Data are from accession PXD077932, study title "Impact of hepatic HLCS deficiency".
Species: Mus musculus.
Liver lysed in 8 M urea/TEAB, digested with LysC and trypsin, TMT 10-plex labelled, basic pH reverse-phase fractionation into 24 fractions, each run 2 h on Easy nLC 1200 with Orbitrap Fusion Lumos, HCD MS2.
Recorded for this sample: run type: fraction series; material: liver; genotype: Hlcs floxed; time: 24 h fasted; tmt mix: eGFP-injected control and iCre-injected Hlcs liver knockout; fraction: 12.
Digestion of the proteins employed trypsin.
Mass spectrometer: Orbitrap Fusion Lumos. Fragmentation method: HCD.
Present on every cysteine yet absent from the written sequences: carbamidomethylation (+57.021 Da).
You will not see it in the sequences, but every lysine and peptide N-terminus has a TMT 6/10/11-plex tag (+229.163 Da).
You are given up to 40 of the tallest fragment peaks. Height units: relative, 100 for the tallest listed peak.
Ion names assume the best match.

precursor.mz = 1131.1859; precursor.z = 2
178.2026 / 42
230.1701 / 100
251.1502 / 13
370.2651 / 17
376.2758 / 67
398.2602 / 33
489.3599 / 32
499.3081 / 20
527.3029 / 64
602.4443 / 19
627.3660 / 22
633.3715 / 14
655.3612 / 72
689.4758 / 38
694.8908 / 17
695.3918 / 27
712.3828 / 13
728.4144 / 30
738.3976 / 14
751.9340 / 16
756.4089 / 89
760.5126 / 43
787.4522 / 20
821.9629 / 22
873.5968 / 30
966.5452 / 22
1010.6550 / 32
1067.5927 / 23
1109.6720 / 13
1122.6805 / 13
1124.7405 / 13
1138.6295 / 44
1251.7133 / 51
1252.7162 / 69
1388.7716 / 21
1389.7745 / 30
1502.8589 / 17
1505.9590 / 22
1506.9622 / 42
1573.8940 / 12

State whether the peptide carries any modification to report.
None to report.

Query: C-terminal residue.
Lysine, written K.

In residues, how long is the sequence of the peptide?
Residue count: 17.

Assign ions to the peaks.
376.2758	y1
489.3599	y2
602.4443	y3
689.4758	y4
760.5126	y5
873.5968	y6
1010.6550	y7
1505.9590	y12
398.2602	b2
527.3029	b3
655.3612	b4
756.4089	b5
966.5452	b7
1067.5927	b8
1138.6295	b9
1251.7133	b10
1388.7716	b11
694.8908	b11++
738.3976	b5-H2O
370.2651	a2
499.3081	a3
627.3660	a4
728.4144	a5
1122.6805	precursor-NH3++
251.1502	int. LH
633.3715	int. PLTALH
230.1701	whole tag
695.3918	b11++ isotope
1252.7162	b10 isotope
1389.7745	b11 isotope

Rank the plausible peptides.
PAEQTPLTALHLASLIK [0.99]

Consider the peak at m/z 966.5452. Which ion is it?
The signal at m/z 966.5452 is annotated b7: the first 7 residues (PAEQTPL), charge 1+.